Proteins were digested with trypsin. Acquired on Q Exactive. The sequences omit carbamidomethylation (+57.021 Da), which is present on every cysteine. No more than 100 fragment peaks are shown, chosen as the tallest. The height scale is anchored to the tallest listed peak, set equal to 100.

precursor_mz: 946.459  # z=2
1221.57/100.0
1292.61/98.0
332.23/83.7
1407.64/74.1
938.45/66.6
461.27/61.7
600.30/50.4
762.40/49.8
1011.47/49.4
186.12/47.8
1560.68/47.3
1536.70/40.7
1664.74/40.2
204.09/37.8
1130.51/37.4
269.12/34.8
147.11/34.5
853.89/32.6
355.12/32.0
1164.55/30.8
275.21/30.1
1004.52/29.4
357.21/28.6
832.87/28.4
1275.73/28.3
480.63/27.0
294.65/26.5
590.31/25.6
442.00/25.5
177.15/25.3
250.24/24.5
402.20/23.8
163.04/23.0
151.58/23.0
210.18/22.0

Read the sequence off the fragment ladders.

The neutral mass is 1890.903 Da for the 2+ precursor at m/z 946.459.

y series, C-terminal end first, starting from the mass of water plus a proton (19.018):
y1 147.11: +128.09 = K
y2 275.21: +128.10 = K
y3 332.23: +57.02 = G
y4 461.27: +129.04 = E
y5 590.31: +129.04 = E
y7 762.40: +172.09 = a gap, perhaps A + T
y9 1004.52: +242.12 = a gap, perhaps E + L/I, or K + N, or N + Q
y10 1164.55: +160.03 = C(+57.02)
y11 1221.57: +57.02 = G
y12 1292.61: +71.04 = A
y13 1407.64: +115.03 = D
y15 1664.74: +257.10 = a gap, perhaps A + W, or C(+57.02) + P, or E + Q
MH+ exceeds the last y ion by 227.17, corresponding to a gap, perhaps K + V

b ions: N-terminus first, starting mass one proton (1.007):
b 357.21: +356.20 = a gap, left open
b 600.30: +243.09 = a gap, perhaps D + Q, or E + N, or G + W
b 1130.51: +530.21 = a gap, left open
b 1560.68: +430.17 = a gap, left open
Interval from the last b ion to the full peptide (MH+ less H2O): 313.22 = a gap, left open

From b 357.21, y 1664.74 and the neutral mass: 129.03 = E
From b 357.21, y 1407.64 and the neutral mass: 128.07 = Q

Reading, N- to C-terminus: <gap 227.17>EQDAGC<gap 242.12><gap 172.09>EEGKK (unresolved stretches are given as masses).

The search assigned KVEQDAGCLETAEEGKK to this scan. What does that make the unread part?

KV weighs 227.163, for the gap of 227.17.
LE weighs 242.127, for the gap of 242.12.
TA weighs 172.085, for the gap of 172.09.
Peptide mass: 1890.899 Da (calculated).

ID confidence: 0.99
What each peak is:
- y11, 1221.57
- y12, 1292.61
- y3, 332.23
- y13, 1407.64
- y4, 461.27
- b5, 600.30
- y7, 762.40
- internal GK, 186.12
- b14, 1560.68
- y15, 1664.74
- b10, 1130.51
- y1, 147.11
- y10, 1164.55
- y2, 275.21
- y9, 1004.52
- b3, 357.21
- y15++, 832.87
- y5, 590.31